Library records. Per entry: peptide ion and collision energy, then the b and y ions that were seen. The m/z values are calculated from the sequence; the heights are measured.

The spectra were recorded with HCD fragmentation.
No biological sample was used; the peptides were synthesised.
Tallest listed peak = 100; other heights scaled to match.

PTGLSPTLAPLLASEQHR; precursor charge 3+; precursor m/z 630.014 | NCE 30
175.119 26 y1
199.108 34 b2
256.129 23 b3
328.659 6 y5(2+)
364.178 14 y6(2+)
369.213 19 b4
420.720 12 y7(2+)
440.236 17 y3
456.245 37 b5
525.788 100 y9(2+)
553.298 6 b6
561.307 20 y10(2+)
569.279 13 y4
617.849 8 y11(2+)
654.346 22 b7
656.311 50 y5
668.373 13 y12(2+)
716.899 53 y13(2+)
727.348 74 y6
760.415 37 y14(2+)
767.430 20 b8
838.467 48 b9
840.432 46 y7
845.468 27 y16(2+)
895.992 16 y17(2+)
953.516 10 y8
1048.604 18 b11
1050.569 82 y9
1121.606 12 y10

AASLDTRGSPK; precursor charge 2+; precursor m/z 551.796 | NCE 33
143.081 41 b2
147.113 7 y1
230.114 34 b3
244.166 49 y2
323.188 13 y6(2+)
331.198 2 y3
343.198 2 b4
380.701 4 y7(2+)
388.219 3 y4
430.217 2 b9(2+)
437.243 19 y8(2+)
458.225 5 b5
478.743 2 b10(2+)
480.759 100 y9(2+)
516.278 52 y10(2+)
544.320 3 y5
645.368 42 y6
715.373 4 b7
760.395 61 y7
772.395 3 b8
859.427 45 b9
873.479 27 y8
956.480 2 b10
960.511 61 y9
1031.548 5 y10

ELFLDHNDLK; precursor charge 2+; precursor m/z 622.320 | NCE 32
147.113 52 y1
243.134 77 b2
260.197 100 y2
313.666 3 y5(2+)
371.180 6 y6(2+)
375.224 6 y3
390.202 18 b3
427.722 14 y7(2+)
489.267 22 y4
501.256 53 y8(2+)
503.286 1 b4
557.798 12 y9(2+)
618.313 1 b5
626.326 46 y5
741.353 57 y6
755.372 3 b6
854.437 44 y7
869.415 2 b7
984.442 22 b8
1001.505 43 y8
1097.526 5 b9
1114.589 1 y9

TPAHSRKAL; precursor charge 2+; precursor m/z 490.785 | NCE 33
132.102 6 y1
199.108 23 b2
270.145 8 b3
356.217 57 y6(2+)
391.735 46 y7(2+)
425.238 29 b8(2+)
440.262 100 y8(2+)
574.367 48 y5
711.426 68 y6
782.463 75 y7
879.516 15 y8

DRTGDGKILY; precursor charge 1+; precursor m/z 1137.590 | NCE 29
272.135 3 b2
373.183 3 b3
430.204 9 b4
536.344 1 y4
545.231 100 b5
593.366 2 y5
602.253 3 b6
730.348 4 b7
843.432 3 b8
866.462 2 y8
956.516 14 b9
1022.563 60 y9

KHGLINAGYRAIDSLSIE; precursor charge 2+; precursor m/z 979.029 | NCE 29
148.060 18 y1
261.145 10 y2
266.161 47 b2
323.183 5 b3
348.177 5 y3
436.267 18 b4
502.275 5 y9(2+)
549.351 20 b5
647.873 10 b12(2+)
705.386 47 b13(2+)
734.431 9 b7
748.902 12 b14(2+)
776.404 10 y7
791.452 25 b8
805.444 45 b15(2+)
846.452 5 y16(2+)
847.441 6 y8
848.960 74 b16(2+)
905.502 53 b17(2+)
914.981 100 y17(2+)
1003.542 6 y9
1166.605 5 y10
1223.627 16 y11
1294.664 11 y12
1408.707 19 y13

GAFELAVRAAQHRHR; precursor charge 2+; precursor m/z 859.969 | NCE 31
175.119 100 y1
276.134 8 b3
312.178 64 y2
405.177 12 b4
468.279 13 y3
589.298 7 b6
601.342 8 y10(2+)
657.884 61 y11(2+)
704.384 40 b13(2+)
772.913 77 b14(2+)
831.458 26 y14(2+)
844.468 9 b8
875.471 18 y7
986.542 8 b10
1114.600 12 b11
1251.659 13 b12
1544.819 11 b14